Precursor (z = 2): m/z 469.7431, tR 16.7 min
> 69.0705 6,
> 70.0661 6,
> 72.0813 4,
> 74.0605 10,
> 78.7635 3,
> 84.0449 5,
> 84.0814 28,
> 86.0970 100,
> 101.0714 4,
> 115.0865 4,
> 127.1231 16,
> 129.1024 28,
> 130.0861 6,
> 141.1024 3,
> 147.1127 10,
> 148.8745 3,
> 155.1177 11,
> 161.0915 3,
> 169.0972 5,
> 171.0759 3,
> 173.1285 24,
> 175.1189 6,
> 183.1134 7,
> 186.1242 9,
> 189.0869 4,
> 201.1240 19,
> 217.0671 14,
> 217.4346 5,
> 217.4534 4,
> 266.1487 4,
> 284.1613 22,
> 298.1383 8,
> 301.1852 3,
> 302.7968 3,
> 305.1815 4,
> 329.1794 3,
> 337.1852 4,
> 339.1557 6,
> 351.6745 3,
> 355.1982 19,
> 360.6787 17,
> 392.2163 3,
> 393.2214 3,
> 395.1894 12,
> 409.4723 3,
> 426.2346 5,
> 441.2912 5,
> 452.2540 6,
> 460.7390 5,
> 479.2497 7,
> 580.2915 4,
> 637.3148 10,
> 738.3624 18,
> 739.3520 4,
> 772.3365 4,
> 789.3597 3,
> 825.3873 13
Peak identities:
* 147.1127 = y(1)+ +K
* 305.1815 = y(3)+ +SA
* 392.2163 = y(4)+ +S
* 479.2497 = y(5)+ +S
* 580.2915 = y(6)+ +T
* 637.3148 = y(7)+ +G
* 738.3624 = y(8)+ +T
* 825.3873 = y(9)+ +S
* 201.1240 = b(2)+ +IS
* 129.1024 = y(1)-H2O+
* 130.0861 = y(1)-NH3+
* 360.6787 = y(8)-H2O++
* 183.1134 = b(2)-H2O+
* 284.1613 = b(3)-H2O+
* 173.1285 = a(2)+
* 460.7390 = parent-H2O++
* 161.0915 = internal-ST-CO
* 171.0759 = internal-ST-H2O
* 189.0869 = internal-ST
* 74.0605 = Imm-T
* 84.0814 = Imm-K-NH3
* 86.0970 = Imm-L/I
Top candidate: ISTGTSSSAK (confidence 99%)
Calculated monoisotopic mass: 937.4716 Da
Precursor mass error: +0.0 ppm
Bonds covered: 8 of 9
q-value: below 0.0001
From protein: Cytospin-A (Specc1l, Q2KN98)
Location: 100-109
Protein's organism: Mus musculus
Observed mass: 937.472 Da
Order not shown by the fragments: S8-A9

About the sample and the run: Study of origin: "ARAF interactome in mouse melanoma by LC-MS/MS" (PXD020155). Sampled organism(s): Mus musculus. The study asks which proteins bind ARAF in NRAS-mutated mouse melanoma cells. Endogenous ARAF was immunoprecipitated from ARAF-only cells (BRAF and CRAF double knockout, 5 replicates) and from control cells with shRNA knockdown of ARAF (4 replicates). The immune complexes were compared by label-free quantitative LC-MS/MS. Sample details: strain: NRAS-mutated mouse melanoma cells; material: cultured melanoma cells; medium: HAM F-12 with 10% fetal bovine serum; extract: anti-ARAF immunoprecipitation, on-bead tryptic digest. Digestion was done with trypsin. Precursors were fragmented using HCD; instrument: Q Exactive HF-X.